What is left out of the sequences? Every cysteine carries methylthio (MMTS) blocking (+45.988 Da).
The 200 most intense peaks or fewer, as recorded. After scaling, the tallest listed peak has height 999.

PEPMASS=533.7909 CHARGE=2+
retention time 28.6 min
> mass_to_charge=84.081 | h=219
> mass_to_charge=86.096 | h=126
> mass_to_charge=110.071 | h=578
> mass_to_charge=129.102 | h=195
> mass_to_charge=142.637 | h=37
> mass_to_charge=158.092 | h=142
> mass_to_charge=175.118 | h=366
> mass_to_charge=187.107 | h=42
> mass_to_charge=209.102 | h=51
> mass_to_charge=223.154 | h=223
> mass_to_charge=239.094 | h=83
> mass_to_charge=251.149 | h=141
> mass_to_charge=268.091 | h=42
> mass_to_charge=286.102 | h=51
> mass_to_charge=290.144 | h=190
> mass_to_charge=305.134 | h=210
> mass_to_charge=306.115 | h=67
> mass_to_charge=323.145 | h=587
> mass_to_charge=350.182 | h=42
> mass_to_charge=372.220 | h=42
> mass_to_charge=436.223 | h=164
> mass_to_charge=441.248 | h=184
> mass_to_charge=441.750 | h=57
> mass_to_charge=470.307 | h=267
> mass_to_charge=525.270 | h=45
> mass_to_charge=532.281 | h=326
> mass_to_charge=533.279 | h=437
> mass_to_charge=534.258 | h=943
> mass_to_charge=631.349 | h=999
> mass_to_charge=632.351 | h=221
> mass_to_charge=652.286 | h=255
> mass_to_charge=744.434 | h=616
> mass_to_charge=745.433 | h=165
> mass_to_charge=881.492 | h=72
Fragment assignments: 175.118 [y1], 631.349 [y6], 744.434 [y7], 881.492 [y8], 441.248 [y8²⁺], 323.145 [b3], 436.223 [b4], 305.134 [b3-H2O], 306.115 [b3-NH3], 158.092 [a2], 525.270 [prec-NH3²⁺], 209.102 [AH internal], 223.154 [HI-CO internal], 251.149 [HI internal], 86.096 [imm(L/I)], 110.071 [imm(H)], 441.750 [y8²⁺ 13C], 632.351 [y6 13C], 745.433 [y7 13C]
Top candidate: NAHIVGATQR
Certainty: very likely
Modified residues: none
Monoisotopic mass: 1065.5679 Da
Mass error: -0.6 ppm
Matched intensity: 61%
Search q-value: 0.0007
Protein: Translation initiation factor eIF2 assembly protein (CDC123, Q05791)
Location: 204-213

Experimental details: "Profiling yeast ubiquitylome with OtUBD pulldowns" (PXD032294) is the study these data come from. The sample is from Saccharomyces cerevisiae. Recorded for this sample: material: whole cell lysate, affinity pulldown eluate; medium: YPD; time: mid-exponential phase. The proteins underwent trypsin digestion. MS instrument: Q Exactive.